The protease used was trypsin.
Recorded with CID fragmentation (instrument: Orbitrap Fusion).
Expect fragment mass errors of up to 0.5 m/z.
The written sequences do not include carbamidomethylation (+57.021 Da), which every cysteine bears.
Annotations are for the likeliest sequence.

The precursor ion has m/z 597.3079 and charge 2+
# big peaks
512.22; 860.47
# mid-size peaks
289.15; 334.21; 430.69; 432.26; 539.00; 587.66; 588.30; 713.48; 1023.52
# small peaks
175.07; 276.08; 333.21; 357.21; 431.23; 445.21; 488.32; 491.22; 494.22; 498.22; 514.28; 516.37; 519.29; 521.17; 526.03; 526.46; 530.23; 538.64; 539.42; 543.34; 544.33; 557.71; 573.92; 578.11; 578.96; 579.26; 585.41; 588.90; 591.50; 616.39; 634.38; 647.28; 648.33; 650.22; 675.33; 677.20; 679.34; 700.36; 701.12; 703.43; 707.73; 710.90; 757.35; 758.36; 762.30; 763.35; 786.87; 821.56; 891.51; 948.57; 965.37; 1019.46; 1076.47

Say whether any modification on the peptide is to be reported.
No, none to report.

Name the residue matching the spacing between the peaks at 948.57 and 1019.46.
Peak-to-peak difference 70.89; matches alanine (A), residue mass 71.04.

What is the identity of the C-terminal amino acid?
It is arginine (R).

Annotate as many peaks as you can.
175.07 y1, 432.26 y3, 519.29 y4, 763.35 y6, 860.47 y7, 430.69 y7²⁺, 1023.52 y8, 512.22 y8²⁺, 334.21 b3, 431.23 b4, 544.33 b5, 675.33 b6, 762.30 b7, 948.57 b8, 1019.46 b9, 1076.47 y9-H2O, 539.00 y9-H2O²⁺, 516.37 a5, 588.30 parent-H2O²⁺

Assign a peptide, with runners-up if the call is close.
VAYPLMSWAR
Conf.: 99%